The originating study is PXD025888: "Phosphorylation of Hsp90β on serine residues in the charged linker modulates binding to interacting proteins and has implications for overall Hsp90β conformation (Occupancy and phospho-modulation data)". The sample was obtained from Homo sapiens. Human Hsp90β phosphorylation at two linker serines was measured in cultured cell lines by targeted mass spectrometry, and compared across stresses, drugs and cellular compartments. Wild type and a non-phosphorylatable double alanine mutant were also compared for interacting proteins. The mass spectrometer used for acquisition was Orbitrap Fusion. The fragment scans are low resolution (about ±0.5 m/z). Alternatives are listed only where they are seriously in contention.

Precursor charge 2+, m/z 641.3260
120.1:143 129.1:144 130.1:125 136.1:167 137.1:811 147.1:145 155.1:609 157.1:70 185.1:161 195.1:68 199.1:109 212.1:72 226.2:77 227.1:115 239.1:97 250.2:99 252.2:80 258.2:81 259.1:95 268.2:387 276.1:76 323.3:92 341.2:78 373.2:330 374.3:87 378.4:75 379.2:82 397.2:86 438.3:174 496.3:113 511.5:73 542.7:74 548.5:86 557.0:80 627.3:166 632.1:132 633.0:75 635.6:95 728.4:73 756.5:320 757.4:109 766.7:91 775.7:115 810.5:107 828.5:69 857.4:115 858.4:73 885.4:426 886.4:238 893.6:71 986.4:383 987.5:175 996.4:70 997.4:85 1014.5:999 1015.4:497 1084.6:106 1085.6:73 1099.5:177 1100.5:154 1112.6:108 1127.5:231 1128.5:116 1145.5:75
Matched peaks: b8+ (1014.5), y1-H2O+ (137.1), y1+ (155.1), b8+ M+1 (1015.4), b7+ (885.4), y2+ (268.2), b6+ (756.5), b7+ M+1 (886.4), b9+ (1127.5), a9+ (1099.5), b5+ (627.3), prec-H2O++ (632.1), b9+ M+1 (1128.5), a7+ (857.4), b4+ (496.3), b6+ M+1 (757.4), y2-H2O+ (250.2), y3+ (397.2), b8-NH3+ (997.4), y3-H2O+ (379.2), a2+ (252.2), a6+ (728.4), b8-H2O+ (996.4)
Proposed sequence: R[Label:13C(6)15N(4)]ISEMEEELK[Label:13C(6)15N(2)]
Confidence: confident
Close rivals: none in contention
Theoretical neutral mass: 1280.6401 Da; Bond coverage: 6 of 9; Source protein: Protein phosphatase 1 regulatory subunit 12A (PPP1R12A, O14974); Protein positions: 993-1002; Taxon: Homo sapiens; Observed mass: 1280.637 Da